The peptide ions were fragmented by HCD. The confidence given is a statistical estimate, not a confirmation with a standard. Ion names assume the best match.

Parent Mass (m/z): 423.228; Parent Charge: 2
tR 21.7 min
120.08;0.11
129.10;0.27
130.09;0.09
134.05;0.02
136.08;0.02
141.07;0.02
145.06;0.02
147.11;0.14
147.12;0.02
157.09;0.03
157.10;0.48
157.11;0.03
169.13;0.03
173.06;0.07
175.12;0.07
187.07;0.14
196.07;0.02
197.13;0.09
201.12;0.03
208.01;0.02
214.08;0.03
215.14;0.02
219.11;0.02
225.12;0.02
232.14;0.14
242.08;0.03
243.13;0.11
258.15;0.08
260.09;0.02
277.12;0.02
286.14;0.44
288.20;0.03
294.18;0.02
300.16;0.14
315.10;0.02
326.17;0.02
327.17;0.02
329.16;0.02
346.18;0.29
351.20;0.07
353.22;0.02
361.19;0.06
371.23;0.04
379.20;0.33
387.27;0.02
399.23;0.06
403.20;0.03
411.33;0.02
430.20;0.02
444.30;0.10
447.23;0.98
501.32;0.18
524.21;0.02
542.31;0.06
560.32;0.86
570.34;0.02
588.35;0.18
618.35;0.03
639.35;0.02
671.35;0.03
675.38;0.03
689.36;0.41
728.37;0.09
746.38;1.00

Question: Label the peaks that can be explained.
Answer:
175.12  y1 +R
232.14  y2 +G
346.18  y3 +N
447.23  y4 +T
560.32  y5 +L
689.36  y6 +E
746.38  y7 +G
157.10  b2 +VG
286.14  b3 +E
399.23  b4 +L
157.11  y1-H2O
329.16  y3-NH3
430.20  y4-NH3
542.31  y5-H2O
728.37  y7-H2O
129.10  a2
258.15  a3
371.23  a4
187.07  int(GE)
197.13  int(LT-H2O)
215.14  int(LT)
225.12  int(EL-H2O)
243.13  int(EL)
300.16  int(GEL)

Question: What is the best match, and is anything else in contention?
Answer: VGELTNGR (confidence 0.99)

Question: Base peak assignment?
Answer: What appears at m/z 746.38 is y7, namely the last 7 residues (GELTNGR), charge 1+.

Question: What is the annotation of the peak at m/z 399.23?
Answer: That peak, m/z 399.23, is b4: the first 4 residues (VGEL), charge 1+.

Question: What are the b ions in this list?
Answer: b2, b3 and b4.

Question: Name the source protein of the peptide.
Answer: Proteasome subunit alpha type-3 (PSMA3, P25788), residues 217 to 224.